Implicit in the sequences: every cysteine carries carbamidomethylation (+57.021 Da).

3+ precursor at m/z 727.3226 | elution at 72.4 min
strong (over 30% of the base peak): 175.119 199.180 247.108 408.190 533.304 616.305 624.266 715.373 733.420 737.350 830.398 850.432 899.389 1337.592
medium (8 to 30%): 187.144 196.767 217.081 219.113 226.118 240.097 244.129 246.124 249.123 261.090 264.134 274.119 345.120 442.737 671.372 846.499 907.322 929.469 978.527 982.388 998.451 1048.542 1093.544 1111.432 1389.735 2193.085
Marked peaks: y3 = 408.190, y5 = 624.266, y6 = 737.350, y7 = 850.432, y8 = 978.527, y9 = 1093.544, b2-H2O = 274.119, a2 = 264.134
Suggested sequence: QYMEEENYDKIISECTK, probable
Formula: C92H142N22O35S2
Theoretical neutral mass: 2178.9449 Da
Precursor mass error: +0.5 ppm
Backbone bonds with an ion: 6 of 16
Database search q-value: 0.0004
Observed mass: 2178.946 Da

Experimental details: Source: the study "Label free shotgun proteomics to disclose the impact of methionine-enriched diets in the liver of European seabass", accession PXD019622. Species: Dicentrarchus labrax. Conditions of this sample: material: liver; time: 85 days of feeding. Enzyme: trypsin. MS instrument: Q Exactive.